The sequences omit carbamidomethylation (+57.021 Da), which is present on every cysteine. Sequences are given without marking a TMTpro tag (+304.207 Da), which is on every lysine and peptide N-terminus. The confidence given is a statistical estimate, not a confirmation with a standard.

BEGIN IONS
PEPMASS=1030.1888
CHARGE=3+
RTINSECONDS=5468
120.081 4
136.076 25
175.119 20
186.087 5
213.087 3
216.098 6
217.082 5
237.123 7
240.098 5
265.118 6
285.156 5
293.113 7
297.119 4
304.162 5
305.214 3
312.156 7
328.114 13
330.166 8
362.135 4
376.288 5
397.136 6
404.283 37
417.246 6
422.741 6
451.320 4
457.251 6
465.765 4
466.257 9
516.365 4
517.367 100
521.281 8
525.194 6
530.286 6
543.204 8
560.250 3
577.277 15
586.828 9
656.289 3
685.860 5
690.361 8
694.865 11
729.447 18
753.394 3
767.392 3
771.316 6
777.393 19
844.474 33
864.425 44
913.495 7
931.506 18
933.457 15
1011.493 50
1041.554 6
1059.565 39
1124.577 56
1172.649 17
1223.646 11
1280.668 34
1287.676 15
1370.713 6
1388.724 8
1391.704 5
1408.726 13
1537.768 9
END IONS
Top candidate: VLPDDSQLDTYEQGVLFSSLCLER, probability 0.99
Modifications: only the fixed ones; Elemental formula: C129[13C]7H215N31[15N]2O46S; Mass error: +1.6 ppm; Intensity explained: 85%; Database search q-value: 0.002; From protein: Presequence protease, mitochondrial (Pitrm1, Q8K411); Protein positions: 652-675; Species: Mus musculus; Stretches of unproven order: P3-D4
Assignments: 175.119 = y1; 304.162 = y2; 417.246 = y3; 577.277 = y4; 690.361 = y5; 777.393 = y6; 864.425 = y7; 1011.493 = y8; 1124.577 = y9; 1223.646 = y10; 1280.668 = y11; 1408.726 = y12; 1537.768 = y13; 404.283 = b1; 517.367 = b2; 729.447 = b4; 844.474 = b5; 931.506 = b6; 1059.565 = b7; 1172.649 = b8; 1287.676 = b9; 1388.724 = b10; 560.250 = y4-NH3; 1391.704 = y12-NH3; 913.495 = b6-H2O; 1041.554 = b7-H2O; 1370.713 = b10-H2O; 376.288 = a1; 186.087 = int QG; 213.087 = int PD; 216.098 = int SQ; 217.082 = int DT; 237.123 = int TY-CO; 265.118 = int TY; 285.156 = int QGV; 293.113 = int YE; 312.156 = int LDT-H2O; 328.114 = int PDD; 330.166 = int LDT; 543.204 = int PDDSQ; 656.289 = int PDDSQL; 120.081 = Imm-F; 136.076 = Imm-Y; 305.214 = cleaved tag

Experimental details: Organisms in this study: Acyrthosiphon pisum and Mus musculus. Sample details: material: tissue membrane protein fraction (pooled TMT mix of six tissues); tmt channels: kidney, heart, brain, liver, brown adipose tissue, white adipose tissue (2 replicates each), tissue mixture; extract: SDC-ACE enriched de-palmitoylated peptides; method: TMTpro labelling, high pH RP fractionation, Orbitrap Exploris 480, HCD; fraction: high pH fraction 04. Enzyme: trypsin. Fragmentation by HCD.